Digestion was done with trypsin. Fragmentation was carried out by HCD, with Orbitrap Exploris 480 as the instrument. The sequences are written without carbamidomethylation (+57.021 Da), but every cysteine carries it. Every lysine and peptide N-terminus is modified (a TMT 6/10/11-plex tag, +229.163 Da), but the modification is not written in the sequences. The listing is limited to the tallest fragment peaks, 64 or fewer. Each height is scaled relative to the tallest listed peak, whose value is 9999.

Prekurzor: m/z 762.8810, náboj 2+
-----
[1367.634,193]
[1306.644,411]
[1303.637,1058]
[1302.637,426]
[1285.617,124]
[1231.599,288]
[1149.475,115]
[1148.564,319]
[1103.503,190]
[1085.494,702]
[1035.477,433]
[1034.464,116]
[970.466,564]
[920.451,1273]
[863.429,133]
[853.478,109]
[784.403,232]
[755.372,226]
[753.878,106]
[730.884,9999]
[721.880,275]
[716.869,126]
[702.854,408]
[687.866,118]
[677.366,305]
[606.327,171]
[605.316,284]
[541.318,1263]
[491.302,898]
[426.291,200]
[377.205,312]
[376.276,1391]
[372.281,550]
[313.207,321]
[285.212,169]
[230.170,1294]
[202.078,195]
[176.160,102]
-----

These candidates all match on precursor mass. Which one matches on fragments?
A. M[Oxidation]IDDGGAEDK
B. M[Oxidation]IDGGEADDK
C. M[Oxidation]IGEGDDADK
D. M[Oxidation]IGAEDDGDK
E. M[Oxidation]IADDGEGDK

The answer is B. The b and y ions that match come to 9 for A, 11 for B, 8 for C, 7 for D and 8 for E.

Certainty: 99%
Ion assignments: precursor-CH4SO^2 at 730.884, y1 at 376.276, cleaved tag at 230.170, y7 at 920.451, b3-CH4SO at 541.318, y2 at 491.302, b9-CH4SO at 1085.494, b8-CH4SO at 970.466, y8 at 1035.477, y9 at 1148.564, b1 at 377.205, y4 at 677.366, b3 at 605.316, b6-CH4SO at 784.403, b2-CH4SO at 426.291, y3 at 606.327, y6 at 863.429, b8 at 1034.464, precursor-H2O^2 at 753.878